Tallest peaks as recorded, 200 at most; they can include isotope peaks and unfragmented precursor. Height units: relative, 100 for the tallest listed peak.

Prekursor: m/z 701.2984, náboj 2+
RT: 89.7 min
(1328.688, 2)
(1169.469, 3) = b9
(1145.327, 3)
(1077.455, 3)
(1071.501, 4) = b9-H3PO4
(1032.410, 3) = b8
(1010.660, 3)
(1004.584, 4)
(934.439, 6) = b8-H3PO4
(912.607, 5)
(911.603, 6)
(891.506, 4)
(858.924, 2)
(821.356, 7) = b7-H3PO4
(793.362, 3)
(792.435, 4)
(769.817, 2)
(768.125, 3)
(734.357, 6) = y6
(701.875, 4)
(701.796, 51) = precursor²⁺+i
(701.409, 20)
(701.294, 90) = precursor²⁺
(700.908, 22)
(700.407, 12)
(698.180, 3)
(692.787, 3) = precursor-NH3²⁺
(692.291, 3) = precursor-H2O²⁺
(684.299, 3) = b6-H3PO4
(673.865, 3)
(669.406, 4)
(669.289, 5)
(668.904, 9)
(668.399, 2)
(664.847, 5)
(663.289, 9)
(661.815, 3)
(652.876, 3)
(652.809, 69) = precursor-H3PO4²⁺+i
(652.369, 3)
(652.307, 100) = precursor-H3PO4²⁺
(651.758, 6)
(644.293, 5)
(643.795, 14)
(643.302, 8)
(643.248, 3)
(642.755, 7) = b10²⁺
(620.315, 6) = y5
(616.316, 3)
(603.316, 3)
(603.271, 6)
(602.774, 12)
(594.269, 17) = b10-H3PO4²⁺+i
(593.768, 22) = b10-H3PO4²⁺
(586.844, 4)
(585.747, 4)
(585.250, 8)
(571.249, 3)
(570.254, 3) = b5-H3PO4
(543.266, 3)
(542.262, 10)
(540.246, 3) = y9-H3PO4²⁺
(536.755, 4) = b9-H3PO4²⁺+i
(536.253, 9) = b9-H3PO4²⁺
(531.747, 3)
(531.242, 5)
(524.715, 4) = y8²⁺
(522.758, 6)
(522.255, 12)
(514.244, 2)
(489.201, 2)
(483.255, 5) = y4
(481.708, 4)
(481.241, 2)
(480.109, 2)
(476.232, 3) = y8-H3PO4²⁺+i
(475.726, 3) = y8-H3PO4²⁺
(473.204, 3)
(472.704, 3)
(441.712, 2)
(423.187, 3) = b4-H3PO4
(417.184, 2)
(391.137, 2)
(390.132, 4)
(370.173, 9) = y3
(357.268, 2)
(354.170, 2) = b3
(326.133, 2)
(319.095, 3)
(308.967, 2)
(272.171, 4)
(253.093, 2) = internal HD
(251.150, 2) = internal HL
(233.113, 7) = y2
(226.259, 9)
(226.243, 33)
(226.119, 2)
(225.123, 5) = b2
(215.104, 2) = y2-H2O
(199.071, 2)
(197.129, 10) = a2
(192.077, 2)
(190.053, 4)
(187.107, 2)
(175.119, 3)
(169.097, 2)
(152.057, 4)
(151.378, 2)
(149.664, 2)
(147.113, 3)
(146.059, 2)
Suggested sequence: [-17.0265]-QLES[+79.9663]FNHLHDV (confidence 99%)
Mods: cyclisation to pyroglutamate on the N-terminus and phosphorylation on S4
Error: +4.3 ppm
Matched intensity: 55%
Bonds covered: 8 of 10
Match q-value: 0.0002
Precursor neutral mass: 1400.582 Da
Residues the ladder does not order: Q1-L2, S4-F5

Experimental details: Sample species: Arabidopsis thaliana. The digest was prepared with trypsin. Tandem mass spectra were obtained on Q Exactive by means of HCD fragmentation.